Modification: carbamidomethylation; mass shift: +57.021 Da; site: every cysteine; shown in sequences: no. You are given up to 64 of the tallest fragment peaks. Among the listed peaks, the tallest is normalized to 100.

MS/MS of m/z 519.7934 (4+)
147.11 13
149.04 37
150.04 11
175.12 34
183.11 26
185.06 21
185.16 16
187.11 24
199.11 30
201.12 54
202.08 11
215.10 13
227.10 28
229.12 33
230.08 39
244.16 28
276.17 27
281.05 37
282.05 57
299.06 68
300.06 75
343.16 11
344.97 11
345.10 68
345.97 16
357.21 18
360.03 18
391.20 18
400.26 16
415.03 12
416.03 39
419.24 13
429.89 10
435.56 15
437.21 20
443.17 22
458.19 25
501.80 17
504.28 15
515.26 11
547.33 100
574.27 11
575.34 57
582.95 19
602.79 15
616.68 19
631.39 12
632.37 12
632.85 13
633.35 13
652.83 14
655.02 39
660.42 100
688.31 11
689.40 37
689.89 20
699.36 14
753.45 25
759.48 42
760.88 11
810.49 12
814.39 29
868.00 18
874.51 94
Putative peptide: IDNDIKLDFKDVLFRPK (confident, 99%)
PTMs: none
Calculated mass: 2075.1415 Da
Precursor error: +1.4 ppm
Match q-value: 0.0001
Precursor neutral mass: 2075.144 Da
Order not fixed by the main ion series: none
Ions assigned: y(1) at 147.11; int. DV-CO at 187.11; a(2) at 201.12; int. DN-CO at 202.08; int. DV at 215.10; b(2) at 229.12; int. DN at 230.08; y(2) at 244.16; int. FK at 276.17; b(3) at 343.16; int. DND at 345.10; int. DIK at 357.21; int. DFK at 391.20; y(3) at 400.26; b(4) at 458.19; y(8)++ at 501.80; int. KLDF at 504.28; y(4) at 547.33; y(9)++ at 575.34; y(15)+++ at 616.68; y(10)++ at 632.85; y(10)++ 13C at 633.35; y(16)+++ at 655.02; y(5) at 660.42; y(11)++ at 689.40; b(6) at 699.36; y(12)++ at 753.45; y(6) at 759.48; y(7) at 874.51

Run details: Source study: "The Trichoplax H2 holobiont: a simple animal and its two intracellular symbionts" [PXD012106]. Species of origin: Trichoplax sp. H2. Recorded for this sample: material: whole animals. The protease here was trypsin. The fragmentation method was HCD, and the measurements were made on Q Exactive.